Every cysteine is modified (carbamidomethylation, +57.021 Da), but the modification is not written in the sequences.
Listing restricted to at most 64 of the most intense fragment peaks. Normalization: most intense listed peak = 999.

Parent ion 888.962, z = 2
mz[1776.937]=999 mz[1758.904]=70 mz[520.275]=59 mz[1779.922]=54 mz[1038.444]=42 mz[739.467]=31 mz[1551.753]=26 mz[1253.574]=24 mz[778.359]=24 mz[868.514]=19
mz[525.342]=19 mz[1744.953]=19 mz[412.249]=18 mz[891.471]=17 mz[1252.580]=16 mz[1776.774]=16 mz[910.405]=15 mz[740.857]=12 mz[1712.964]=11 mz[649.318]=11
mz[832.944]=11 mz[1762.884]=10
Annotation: 520.275 [y4], 1038.444 [y8], 739.467 [b6], 1253.574 [y9 isotope], 778.359 [y6], 868.514 [b7], 525.342 [b5], 412.249 [b4], 1252.580 [y9], 649.318 [y5]
Proposed peptide: LLANLK[+86.0368]EMEEPFEK
Chance of being right: 90%
Next best: -
PTMs: hydroxyisobutyrylation on K6
Molecular formula: C80H129N17O26S
Monoisotopic mass: 1775.9015 Da
Matched intensity: 17%
Protein: Adenylosuccinate lyase (Adsl, P54822)
Location: 271-284
Neutral mass: 1775.909 Da

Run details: Organism(s): Mus musculus. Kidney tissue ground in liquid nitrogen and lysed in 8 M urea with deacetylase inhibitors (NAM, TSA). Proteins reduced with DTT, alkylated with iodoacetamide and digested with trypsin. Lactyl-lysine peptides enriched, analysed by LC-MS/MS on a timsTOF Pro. Experimental condition: material: kidney. The sample was digested using trypsin. MS/MS acquired on timsTOF Pro. Multiply charged fragments may be listed at their singly charged m/z, since the data were charge-deconvoluted.